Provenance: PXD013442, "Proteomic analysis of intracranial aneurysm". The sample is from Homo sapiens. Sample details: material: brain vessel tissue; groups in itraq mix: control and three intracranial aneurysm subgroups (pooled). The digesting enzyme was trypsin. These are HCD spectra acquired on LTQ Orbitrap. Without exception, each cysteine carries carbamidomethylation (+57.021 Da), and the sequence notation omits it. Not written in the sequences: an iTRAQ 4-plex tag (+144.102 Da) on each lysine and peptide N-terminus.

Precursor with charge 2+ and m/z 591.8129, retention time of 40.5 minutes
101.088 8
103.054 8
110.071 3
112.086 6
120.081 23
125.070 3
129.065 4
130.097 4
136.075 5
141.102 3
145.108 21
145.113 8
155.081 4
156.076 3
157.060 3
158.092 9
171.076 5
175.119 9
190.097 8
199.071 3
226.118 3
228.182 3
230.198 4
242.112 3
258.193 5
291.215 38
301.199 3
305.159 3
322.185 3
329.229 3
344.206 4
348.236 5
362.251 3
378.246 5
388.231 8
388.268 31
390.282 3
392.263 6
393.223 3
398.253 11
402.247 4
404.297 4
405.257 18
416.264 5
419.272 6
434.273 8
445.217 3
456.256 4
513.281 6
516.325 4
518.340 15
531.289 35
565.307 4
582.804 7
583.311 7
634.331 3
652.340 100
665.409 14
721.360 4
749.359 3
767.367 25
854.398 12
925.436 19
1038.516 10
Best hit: IASN(+0.98)SATAFR (99%)
PTMs: deamidation on N4
Calculated mass: 1181.6162 Da
Error: -4.2 ppm
Bond coverage: 8 of 9
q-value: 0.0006
Organism: Homo sapiens
Order not fixed by the main ion series: A6-T7
Peak labels:
112.086	R-NH3 immonium
120.081	F immonium
145.108	tag ion
158.092	y1-NH3
175.119	y1
230.198	a1
258.193	b1
305.159	y2-NH3
322.185	y2
329.229	b2
388.268	a3
393.223	y3
398.253	b3-H2O
416.264	b3
513.281	b4-H2O
531.289	b4
565.307	y5
582.804	prec-H2O++
583.311	prec-H2O++ iso1
634.331	y6-H2O
652.340	y6
749.359	y7-H2O
767.367	y7
854.398	y8
925.436	y9